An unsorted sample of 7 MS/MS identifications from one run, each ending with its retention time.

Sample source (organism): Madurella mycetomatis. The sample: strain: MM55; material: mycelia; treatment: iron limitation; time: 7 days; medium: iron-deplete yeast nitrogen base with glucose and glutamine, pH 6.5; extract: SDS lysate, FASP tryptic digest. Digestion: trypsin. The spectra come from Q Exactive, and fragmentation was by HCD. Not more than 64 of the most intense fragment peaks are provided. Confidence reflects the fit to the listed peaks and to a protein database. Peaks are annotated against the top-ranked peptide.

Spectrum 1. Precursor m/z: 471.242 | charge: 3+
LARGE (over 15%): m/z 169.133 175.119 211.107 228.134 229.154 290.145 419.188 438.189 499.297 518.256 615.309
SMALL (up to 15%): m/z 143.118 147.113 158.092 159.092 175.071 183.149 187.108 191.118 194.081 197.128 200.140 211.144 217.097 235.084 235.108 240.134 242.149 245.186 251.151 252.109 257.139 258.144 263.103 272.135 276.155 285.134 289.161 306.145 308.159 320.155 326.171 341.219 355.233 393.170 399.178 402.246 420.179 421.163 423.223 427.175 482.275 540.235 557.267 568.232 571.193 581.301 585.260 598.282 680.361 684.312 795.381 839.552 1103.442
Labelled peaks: y(1) +R 175.12; y(2) +D 290.15; y(3) +E 419.19; y(4) +V 518.26; y(5) +P 615.31; y(5)^2+ 308.16; b(3) +WNH 438.19; b(4) +F 585.26; y(1)-17 158.09; y(2)-18 272.14; y(5)-17 598.28; b(3)-18 420.18; b(3)-17 421.16; b(4)-17 568.23; int PVE 326.17; int NHF 399.18; immonium W 159.09
Interpretation: WNHFVLPVEDR
Certainty: 0.99
RT (min): 44.4

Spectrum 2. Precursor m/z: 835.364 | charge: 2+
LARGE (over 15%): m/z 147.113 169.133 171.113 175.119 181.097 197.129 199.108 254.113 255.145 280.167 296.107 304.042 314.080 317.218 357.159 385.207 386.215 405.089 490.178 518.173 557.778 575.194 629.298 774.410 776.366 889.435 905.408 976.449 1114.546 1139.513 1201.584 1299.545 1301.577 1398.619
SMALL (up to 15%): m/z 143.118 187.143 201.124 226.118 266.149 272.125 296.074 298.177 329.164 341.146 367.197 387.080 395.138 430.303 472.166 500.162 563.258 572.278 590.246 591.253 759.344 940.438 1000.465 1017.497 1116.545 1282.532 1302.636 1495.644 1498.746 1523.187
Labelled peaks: y(1) +R 175.12; y(4) +GGP 386.22; y(6) +GE 572.28; y(7) +G 629.30; y(8) +F 776.37; y(9) +E 905.41; y(10) +A 976.45; y(11) +Y 1139.51; y(12) +C(cam) 1299.55; y(13) +V 1398.62; b(3) +SSP 272.13; y(2)-17 255.15; y(8)-17 759.34; b(3)-18 254.11; int EGGP 341.15; int PVC(cam) 357.16; int C(cam)YA 395.14
Interpretation: SSPVC(cam)YAEFGGEGGPR
Certainty: 0.99
RT (min): 38.9

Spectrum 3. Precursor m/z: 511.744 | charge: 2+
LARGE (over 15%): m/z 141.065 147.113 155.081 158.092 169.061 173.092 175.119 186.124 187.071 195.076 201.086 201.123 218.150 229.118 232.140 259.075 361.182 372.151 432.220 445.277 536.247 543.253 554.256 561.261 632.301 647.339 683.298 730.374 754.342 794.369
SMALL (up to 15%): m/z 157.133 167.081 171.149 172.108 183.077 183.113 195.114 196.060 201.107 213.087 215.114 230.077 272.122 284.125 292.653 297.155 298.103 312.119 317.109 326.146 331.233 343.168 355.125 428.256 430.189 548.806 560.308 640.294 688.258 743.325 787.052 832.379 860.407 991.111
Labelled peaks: y(1) +K 147.11; y(2) +A 218.15; y(3) +L 331.23; y(4) +N 445.28; y(5) +D 560.31; y(6) +S 647.34; y(7) +M(ox) 794.37; b(2) +VE 229.12; y(4)-17 428.26; y(7)-64 730.37; a(2) 201.12; int SDN 317.11
Interpretation: VEM(ox)SDNLAK
Certainty: 0.99
RT (min): 18.8

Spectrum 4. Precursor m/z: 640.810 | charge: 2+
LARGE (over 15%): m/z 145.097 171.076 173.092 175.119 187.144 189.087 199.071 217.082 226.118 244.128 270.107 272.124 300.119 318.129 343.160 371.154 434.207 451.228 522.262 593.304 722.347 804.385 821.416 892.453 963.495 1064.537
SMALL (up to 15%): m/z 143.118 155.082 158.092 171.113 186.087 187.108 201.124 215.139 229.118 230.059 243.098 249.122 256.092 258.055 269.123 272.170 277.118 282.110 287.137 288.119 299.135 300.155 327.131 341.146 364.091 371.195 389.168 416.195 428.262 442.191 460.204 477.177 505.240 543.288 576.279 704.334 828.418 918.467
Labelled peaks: y(1) +R 175.12; y(3) +FE 451.23; y(4) +A 522.26; y(5) +A 593.30; y(6) +E 722.35; y(7) +V 821.42; y(8) +A 892.45; y(9) +A 963.50; y(10) +T 1064.54; b(2) +TD 217.08; b(3) +T 318.13; b(4) +A 389.17; b(5) +A 460.20; y(1)-17 158.09; y(2)-17 287.14; y(3)-17 434.21; y(4)-17 505.24; y(5)-17 576.28; y(6)-18 704.33; y(7)-17 804.39; b(2)-18 199.07; b(3)-18 300.12; b(4)-18 371.15; b(5)-18 442.19; a(2) 189.09; int AV-28 143.12; int TA-28 145.10; int TA-18 155.08; int AV 171.11; int TA 173.09; int VE-28 201.12; int TAA-18 226.12; int VE 229.12; int TAA 244.13; int FE-28 249.12; int DTA-18 270.11; int EAA 272.12; int FE 277.12; int DTA 288.12; int AVE 300.16; int AAVE 371.20
Interpretation: TDTAAVEAAFER
Certainty: 0.99
RT (min): 39.0

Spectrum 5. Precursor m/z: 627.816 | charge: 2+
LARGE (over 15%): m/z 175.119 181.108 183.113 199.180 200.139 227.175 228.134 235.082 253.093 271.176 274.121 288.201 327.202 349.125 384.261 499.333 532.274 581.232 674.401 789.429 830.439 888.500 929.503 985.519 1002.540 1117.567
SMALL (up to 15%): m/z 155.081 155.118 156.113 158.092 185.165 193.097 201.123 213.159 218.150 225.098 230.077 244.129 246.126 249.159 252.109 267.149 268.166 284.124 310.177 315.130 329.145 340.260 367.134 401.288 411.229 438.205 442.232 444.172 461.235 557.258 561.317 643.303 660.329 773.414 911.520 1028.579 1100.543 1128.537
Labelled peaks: y(1) +R 175.12; y(2) +I 288.20; y(3) +I 401.29; y(4) +C(cam) 561.32; y(5) +L 674.40; y(6) +D 789.43; y(7) +V 888.50; y(8) +N 1002.54; y(9) +D 1117.57; b(2) +HD 253.09; b(3) +N 367.13; b(5) +VD 581.23; y(1)-17 158.09; y(2)-17 271.18; y(3)-17 384.26; y(8)-17 985.52; y(9)-17 1100.54; b(2)-18 235.08; b(3)-18 349.13; a(2) 225.10; int II-28 199.18; int II 227.18; int DN 230.08; int LC(cam)-28 246.13; int LC(cam) 274.12; int DNV 329.15; int NVDL 442.23; int DNVD 444.17
Interpretation: HDNVDLC(cam)IIR
Certainty: 0.99
RT (min): 33.2

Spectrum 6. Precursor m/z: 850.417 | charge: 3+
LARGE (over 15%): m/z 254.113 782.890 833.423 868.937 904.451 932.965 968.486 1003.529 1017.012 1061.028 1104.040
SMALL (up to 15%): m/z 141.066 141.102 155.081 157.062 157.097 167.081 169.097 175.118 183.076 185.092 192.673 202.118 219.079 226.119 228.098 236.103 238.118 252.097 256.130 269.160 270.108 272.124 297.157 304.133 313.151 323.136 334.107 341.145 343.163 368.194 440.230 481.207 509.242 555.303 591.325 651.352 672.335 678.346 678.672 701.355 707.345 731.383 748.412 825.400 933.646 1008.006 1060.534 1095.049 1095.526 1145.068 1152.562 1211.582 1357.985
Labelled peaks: y(1) +R 175.12; y(7) 651.35; y(8) +P 748.41; y(11) +PAS 1003.53; y(17)^2+ 782.89; y(18)^2+ +T 833.42; y(19)^2+ +A 868.94; y(20)^2+ +A 904.45; y(21)^2+ +G 932.97; y(22)^2+ +A 968.49; y(23)^2+ +P 1017.01; y(24)^2+ +S 1060.53; y(25)^2+ +S 1104.04; b(4) 343.16; b(25)^2+ 1095.53; b(27)^2+ +GG 1152.56; y(5)-17 440.23; y(8)-17 731.38; y(23)-18^2+ 1008.01; y(25)-18^2+ 1095.05; b(2)-18 141.07; b(3)-18 228.10; int PA-28 141.10; int PG 155.08; int SP-28 157.10; int SP-18 167.08; int PA 169.10; int SP 185.09; int PAG 226.12; int SPA-18 238.12; int SSP-18 254.11; int SPA 256.13; int SSP 272.12; int PAGA 297.16; int SPAG 313.15; int PAGAA 368.19; y(24)^2+ 13C 1061.03
Interpretation: ASSPSSPAGAATGSSSSRPASPPPPGGAR
Certainty: 0.99
RT (min): 20.3

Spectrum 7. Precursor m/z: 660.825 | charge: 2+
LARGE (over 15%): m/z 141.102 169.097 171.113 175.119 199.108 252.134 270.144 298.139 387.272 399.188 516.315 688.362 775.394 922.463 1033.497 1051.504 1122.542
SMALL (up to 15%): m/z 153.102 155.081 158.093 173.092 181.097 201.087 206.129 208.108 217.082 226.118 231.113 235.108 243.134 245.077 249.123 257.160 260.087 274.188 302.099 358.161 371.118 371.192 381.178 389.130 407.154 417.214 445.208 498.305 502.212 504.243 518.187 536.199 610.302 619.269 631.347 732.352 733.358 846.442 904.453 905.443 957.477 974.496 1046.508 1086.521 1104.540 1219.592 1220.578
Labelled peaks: y(1) +R 175.12; y(2) +V 274.19; y(3) +L 387.27; y(4) +E 516.32; y(5) +D 631.35; y(6) +G 688.36; y(7) +S 775.39; y(8) +F 922.46; y(9) +E 1051.50; y(10) +A 1122.54; y(11) +P 1219.59; y(11)^2+ 610.30; b(2) +TP 199.11; b(3) +A 270.14; b(4) +E 399.19; y(1)-17 158.09; y(2)-17 257.16; y(4)-18 498.31; y(8)-18 904.45; y(8)-17 905.44; y(9)-18 1033.50; y(10)-18 1104.54; b(2)-18 181.10; b(3)-18 252.13; b(4)-18 381.18; a(2) 171.11; a(4) 371.19; int PA-28 141.10; int PA 169.10; int AE-28 173.09; int AE 201.09; int DE-28 217.08; int FS 235.11; int EL 243.13; int DE 245.08; int SGD 260.09; int PAE 298.14; int GDE 302.10; int DEL 358.16; int SGDE 389.13; int FSGD 407.15; int PAEF 445.21
Interpretation: TPAEFSGDELVR
Certainty: 0.99
RT (min): 37.8